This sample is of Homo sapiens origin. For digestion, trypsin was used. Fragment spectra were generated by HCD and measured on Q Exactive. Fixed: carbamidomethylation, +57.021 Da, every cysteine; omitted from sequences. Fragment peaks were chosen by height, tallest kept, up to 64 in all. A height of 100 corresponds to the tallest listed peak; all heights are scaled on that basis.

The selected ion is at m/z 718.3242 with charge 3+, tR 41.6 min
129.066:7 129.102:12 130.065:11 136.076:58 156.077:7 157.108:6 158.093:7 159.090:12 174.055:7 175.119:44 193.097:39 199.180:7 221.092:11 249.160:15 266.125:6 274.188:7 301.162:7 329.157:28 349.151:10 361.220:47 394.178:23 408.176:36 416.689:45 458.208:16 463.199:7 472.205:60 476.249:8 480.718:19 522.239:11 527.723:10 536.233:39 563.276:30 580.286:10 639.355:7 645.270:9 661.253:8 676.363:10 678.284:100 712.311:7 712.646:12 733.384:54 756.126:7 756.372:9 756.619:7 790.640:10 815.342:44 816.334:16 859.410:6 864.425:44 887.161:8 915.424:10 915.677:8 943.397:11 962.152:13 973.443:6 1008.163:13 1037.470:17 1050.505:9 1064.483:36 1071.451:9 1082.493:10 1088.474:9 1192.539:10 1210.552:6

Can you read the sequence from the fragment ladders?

With a charge of 3+, the precursor at m/z 718.3242 amounts to 2151.951 Da as a neutral molecule.

The y series goes from the C-terminus, and its starting value is water plus a proton (19.018):
y1 175.119: +156.101 = R
y2 274.188: +99.069 = V
y3 361.220: +87.032 = S
y4 476.249: +115.029 = D
y5 563.276: +87.027 = S
y6 676.363: +113.087 = L/I
y7 733.384: +57.021 = G
y8 864.425: +131.041 = M
y(n) 1082.493: +218.068 = a gap (could be A + M(+15.99), or M + S, in either order)
y(n) 1210.552: +128.059 = Q
From: last y ion; to: whole peptide (MH+); difference: 942.41 = unidentified residues

b ladder as read from the N-terminus, with a proton (1.007) as the base:
b(n) 329.157: +328.150 = unidentified residues
b(n) 678.284: +349.127 = a gap (could be W + Y, in either order)
b(n) 815.342: +137.058 = H
b(n) 943.397: +128.055 = Q
b(n) 1071.451: +128.054 = Q

From these steps alone: [gap 328.150][gap 349.127]HQQ[gap 218.068]MGLSDSVR. Read L as L or I.

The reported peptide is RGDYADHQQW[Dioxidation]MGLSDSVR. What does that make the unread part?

328.150 = RGD (calculated 328.150)
349.127 = YAD (calculated 349.127)
218.068 = W[Dioxidation] (calculated 218.069)
Peptide mass: 2151.939 Da (calculated).

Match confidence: good
Fragment assignments:
m/z 175.12: y(1)
m/z 274.19: y(2)
m/z 361.22: y(3)
m/z 476.25: y(4)
m/z 563.28: y(5)
m/z 676.36: y(6)
m/z 733.38: y(7)
m/z 864.43: y(8)
m/z 1082.49: y(9)
m/z 1210.55: y(10)
m/z 329.16: b(3)
m/z 678.28: b(6)
m/z 815.34: b(7)
m/z 408.18: b(7)++
m/z 943.40: b(8)
m/z 472.21: b(8)++
m/z 1071.45: b(9)
m/z 536.23: b(9)++
m/z 645.27: b(10)++
m/z 157.11: y(1)-H2O
m/z 158.09: y(1)-NH3
m/z 1064.48: y(9)-H2O
m/z 1192.54: y(10)-H2O
m/z 156.08: b(3)-H2O++
m/z 661.25: b(6)-NH3
m/z 463.20: b(8)-H2O++
m/z 527.72: b(9)-NH3++
m/z 301.16: a(3)
m/z 712.31: precursor-H2O+++
m/z 712.65: precursor-NH3+++
m/z 266.13: int HQ
m/z 136.08: imm. Y
m/z 159.09: imm. W